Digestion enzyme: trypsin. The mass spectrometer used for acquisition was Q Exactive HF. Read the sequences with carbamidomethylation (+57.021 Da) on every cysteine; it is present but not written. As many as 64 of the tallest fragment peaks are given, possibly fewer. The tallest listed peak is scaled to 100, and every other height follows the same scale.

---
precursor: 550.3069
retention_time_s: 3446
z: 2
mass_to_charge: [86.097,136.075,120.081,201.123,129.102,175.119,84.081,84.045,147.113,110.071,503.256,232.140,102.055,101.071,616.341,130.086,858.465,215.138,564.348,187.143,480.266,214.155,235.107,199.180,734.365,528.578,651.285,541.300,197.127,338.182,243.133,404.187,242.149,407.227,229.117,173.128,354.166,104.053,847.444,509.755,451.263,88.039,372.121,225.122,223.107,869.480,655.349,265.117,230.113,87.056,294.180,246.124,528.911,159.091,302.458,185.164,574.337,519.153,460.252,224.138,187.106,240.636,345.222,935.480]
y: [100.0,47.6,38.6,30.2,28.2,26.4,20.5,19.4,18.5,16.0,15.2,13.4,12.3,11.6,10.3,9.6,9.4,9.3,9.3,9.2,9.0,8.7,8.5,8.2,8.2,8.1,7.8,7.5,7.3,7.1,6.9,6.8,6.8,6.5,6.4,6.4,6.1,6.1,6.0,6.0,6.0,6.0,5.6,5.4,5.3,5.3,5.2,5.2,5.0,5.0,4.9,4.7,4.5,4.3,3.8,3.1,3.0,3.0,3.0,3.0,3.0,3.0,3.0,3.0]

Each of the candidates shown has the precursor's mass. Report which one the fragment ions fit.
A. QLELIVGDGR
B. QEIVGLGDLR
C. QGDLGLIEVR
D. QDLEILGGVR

Option A. Matched ions (b and y): 7 for A, 2 for B, 1 for C and 1 for D.

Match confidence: high
Peak assignments: 84.05 (immonium E-H2O), 86.10 (immonium L/I), 88.04 (immonium D), 101.07 (a1), 102.06 (immonium E), 175.12 (y1), 214.16 (a2), 224.14 (b2-H2O), 225.12 (b2-NH3), 232.14 (y2), 242.15 (b2), 354.17 (b3-NH3), 404.19 (y4), 503.26 (y5), 541.30 (precursor-H2O²⁺), 616.34 (y6), 858.47 (y8)